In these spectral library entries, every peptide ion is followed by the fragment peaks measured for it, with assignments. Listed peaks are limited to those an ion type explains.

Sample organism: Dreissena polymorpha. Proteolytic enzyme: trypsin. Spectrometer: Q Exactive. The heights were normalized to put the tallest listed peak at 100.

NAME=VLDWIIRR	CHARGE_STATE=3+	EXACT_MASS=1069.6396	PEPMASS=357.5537
Product m/z,relative abundance,annotation
86.097,65,immonium L/I
112.087,10,immonium R-NH3
157.108,2,y1-H2O+
159.092,31,immonium W
175.119,45,y1+
185.165,33,a2+
201.123,6,int LD-CO
213.159,4,b2+
222.656,2,y3++
229.118,2,int LD
270.192,2,int IR
274.119,17,int DW-CO
279.197,5,y4++
302.113,11,int DW
314.192,2,y2-NH3+
331.219,2,y2+
363.721,7,y5-NH3++
372.237,100,y5++
415.196,6,int LDW
421.239,4,y6-NH3++
427.276,16,y3-NH3+
429.750,46,y6++
444.303,9,y3+
486.292,56,y7++
540.361,21,y4-NH3+
557.386,6,y4+
569.351,2,int WIIR
726.434,6,y5-NH3+
841.465,5,y6-NH3+
$$$$
Certainty: secure, 99%

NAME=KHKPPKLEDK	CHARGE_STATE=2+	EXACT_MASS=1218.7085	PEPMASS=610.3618
Product m/z,relative abundance,annotation
101.108,3,a1+
110.072,37,immonium H
129.102,47,y1-H2O+
147.113,4,y1+
248.152,14,b2-H2O+
249.133,4,b2-NH3+
262.139,10,y2+
266.161,64,b2+
323.206,8,int KPP
394.257,9,b3+
504.268,4,y4+
537.309,3,b9++
546.313,15,y9++
565.333,7,int PPKLE
632.355,3,y5+
680.361,12,int PPKLED
729.417,9,y6+
808.451,12,y7-H2O+
826.467,100,y7+
954.565,29,y8+
1091.614,4,y9+
$$$$
Certainty: secure, 99%

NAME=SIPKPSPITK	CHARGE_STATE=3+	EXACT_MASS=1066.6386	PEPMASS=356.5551
Product m/z,relative abundance,annotation
74.061,1,y1++
84.081,26,immonium K-NH3
86.097,45,immonium L/I
101.108,1,immonium K
116.071,1,y2-NH3++
129.102,100,y1-H2O+
130.086,8,y1-NH3+
147.113,12,y1+
167.081,1,int PS-H2O
173.128,100,a2+
183.149,7,int IP-CO
185.091,4,int PS
197.127,2,int IT-H2O
201.123,8,b2+
211.144,6,int IP
215.139,1,int IT
226.155,17,int PK
230.150,3,y2-H2O+
248.160,10,y2+
264.134,4,int PSP-H2O
282.145,3,int PSP
294.180,3,int PIT-H2O
312.192,5,int PIT
385.743,1,y7++
395.229,4,int PSPI
440.285,3,y4-H2O+
458.298,21,y4+
545.326,3,y5+
624.371,5,y6-H2O+
642.382,33,y6+
$$$$
Certainty: secure, 99%